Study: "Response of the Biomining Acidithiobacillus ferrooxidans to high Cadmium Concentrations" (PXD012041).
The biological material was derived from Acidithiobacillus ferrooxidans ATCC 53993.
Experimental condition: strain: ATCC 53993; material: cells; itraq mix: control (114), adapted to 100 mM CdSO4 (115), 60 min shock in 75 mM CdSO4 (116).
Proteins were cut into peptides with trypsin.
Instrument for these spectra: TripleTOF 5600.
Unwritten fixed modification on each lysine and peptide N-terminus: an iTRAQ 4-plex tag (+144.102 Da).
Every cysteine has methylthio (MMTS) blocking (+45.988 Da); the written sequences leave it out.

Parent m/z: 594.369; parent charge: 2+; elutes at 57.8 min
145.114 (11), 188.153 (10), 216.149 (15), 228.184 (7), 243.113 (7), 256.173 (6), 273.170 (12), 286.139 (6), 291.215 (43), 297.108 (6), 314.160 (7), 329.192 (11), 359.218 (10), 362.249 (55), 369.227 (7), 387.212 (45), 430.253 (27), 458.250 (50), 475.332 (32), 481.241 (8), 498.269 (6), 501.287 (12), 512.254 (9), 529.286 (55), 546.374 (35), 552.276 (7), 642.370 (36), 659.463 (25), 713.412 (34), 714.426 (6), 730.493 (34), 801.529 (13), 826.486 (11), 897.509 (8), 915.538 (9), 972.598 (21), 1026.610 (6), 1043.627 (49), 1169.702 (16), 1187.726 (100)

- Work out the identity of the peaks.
  - y1 +K, 291.215
- y2 +A, 362.249
- y3 +L, 475.332
- y4 +A, 546.374
- y5 +L, 659.463
- y6 +A, 730.493
- y7 +A, 801.529
- y9 +GN, 972.598
- b1 +A, 216.149
- b2 +G, 273.170
- b3 +N, 387.212
- b4 +A, 458.250
- b5 +A, 529.286
- b6 +L, 642.370
- b7 +A, 713.412
- b8 +L, 826.486
- b5-NH3, 512.254
- a1, 188.153
- a3, 359.218
- a4, 430.253
- a5, 501.287

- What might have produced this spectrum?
  AGNAALALAK
Confidence in the match: 99%

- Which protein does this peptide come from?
  Uncharacterized protein (DN052_00200, A0A2W1KIG1), residues 34 to 43.

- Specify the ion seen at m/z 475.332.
  m/z 475.332 is assigned as y3, that is, the last 3 residues (LAK), charge 1+.

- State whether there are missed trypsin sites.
  Missed sites: 0.

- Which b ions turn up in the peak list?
  b1, b2, b3, b4, b5, b6, b7 and b8.